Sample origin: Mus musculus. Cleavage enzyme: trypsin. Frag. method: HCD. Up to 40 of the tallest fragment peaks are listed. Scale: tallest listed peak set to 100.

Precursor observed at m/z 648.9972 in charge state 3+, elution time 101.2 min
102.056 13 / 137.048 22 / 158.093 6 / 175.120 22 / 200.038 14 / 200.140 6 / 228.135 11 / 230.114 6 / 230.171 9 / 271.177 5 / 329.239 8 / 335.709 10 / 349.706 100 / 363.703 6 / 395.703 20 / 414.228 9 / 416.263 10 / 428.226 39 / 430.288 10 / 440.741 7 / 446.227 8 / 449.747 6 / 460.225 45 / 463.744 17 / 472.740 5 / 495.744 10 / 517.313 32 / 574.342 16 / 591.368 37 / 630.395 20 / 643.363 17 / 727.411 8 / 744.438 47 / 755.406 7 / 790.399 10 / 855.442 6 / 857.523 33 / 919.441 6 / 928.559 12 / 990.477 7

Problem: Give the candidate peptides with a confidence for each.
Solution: [TMT6plex]-VTSGS[Phospho]M[Oxidation]EALNLTQLR
Probability correct: 95%
Next best: none

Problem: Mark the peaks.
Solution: 102.06 immonium E; 158.09 y(1)-NH3; 175.12 y(1); 230.17 whole tag; 271.18 y(2)-NH3; 329.24 b(1); 416.26 y(3); 430.29 b(2); 574.34 b(4); 630.40 y(5); 643.36 b(5)-H3PO4; 727.41 y(6)-NH3; 744.44 y(6); 790.40 b(6)-H3PO4; 857.52 y(7); 919.44 b(7)-H3PO4; 928.56 y(8); 990.48 b(8)-H3PO4

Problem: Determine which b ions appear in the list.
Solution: b1, b2 and b4.

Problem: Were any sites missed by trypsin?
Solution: No missed cleavages.